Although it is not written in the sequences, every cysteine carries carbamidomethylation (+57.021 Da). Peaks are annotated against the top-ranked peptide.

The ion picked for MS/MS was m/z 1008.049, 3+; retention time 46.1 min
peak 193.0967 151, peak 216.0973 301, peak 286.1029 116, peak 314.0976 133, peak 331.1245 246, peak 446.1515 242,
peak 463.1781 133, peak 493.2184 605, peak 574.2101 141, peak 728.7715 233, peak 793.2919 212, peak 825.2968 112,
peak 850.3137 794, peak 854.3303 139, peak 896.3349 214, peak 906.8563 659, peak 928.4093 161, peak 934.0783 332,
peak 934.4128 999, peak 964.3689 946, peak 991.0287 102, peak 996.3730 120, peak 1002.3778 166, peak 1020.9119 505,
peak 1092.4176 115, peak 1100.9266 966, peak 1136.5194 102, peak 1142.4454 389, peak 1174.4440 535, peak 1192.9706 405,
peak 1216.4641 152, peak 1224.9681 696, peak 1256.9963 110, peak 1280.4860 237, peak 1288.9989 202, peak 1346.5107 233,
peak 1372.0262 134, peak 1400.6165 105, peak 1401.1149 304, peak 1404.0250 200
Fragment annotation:
493.2184  y4
825.2968  y7 +CGN(deam)
896.3349  y8 +A
728.7715  y12^2+
793.2919  y13^2+ +E
850.3137  y14^2+ +N
906.8563  y15^2+ +I
964.3689  y16^2+ +D
1020.9119  y17^2+ +L
1100.9266  y18^2+ +C
1174.4440  y19^2+ +M(ox)
1224.9681  y20^2+ +T
1288.9989  y21^2+ +Q
1346.5107  y22^2+ +D
1404.0250  y23^2+ +D
216.0973  b2 +TN
331.1245  b3 +D
446.1515  b4 +D
574.2101  b5 +Q
1092.4176  y18-NH3^2+
1142.4454  y19-CH4SO^2+
1192.9706  y20-CH4SO^2+
1216.4641  y20-NH3^2+
1256.9963  y21-CH4SO^2+
1280.4860  y21-NH3^2+
1372.0262  y23-CH4SO^2+
314.0976  b3-NH3
1002.3778  precursor-NH3^3+
Call: TNDDQTM(ox)CLDINECERDACGN(deam)GTCR
Reliability: 0.98
Modified residues: oxidation on M7 and deamidation on N21 | Elemental formula: C111H180N38O51S5 | Intensity explained: 78% | Cleavages seen: 15 of 24 | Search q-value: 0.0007 | Neutral mass: 3021.125 Da | Residues whose order the peaks leave open: T1-N2, C14-D17, C19-N21, G22-R25

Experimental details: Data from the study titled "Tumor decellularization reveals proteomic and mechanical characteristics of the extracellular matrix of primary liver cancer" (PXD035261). The sample analysed here came from Homo sapiens. enzyme=trypsin. The peptide ions were fragmented by HCD; the mass spectrometer was Orbitrap Fusion Lumos.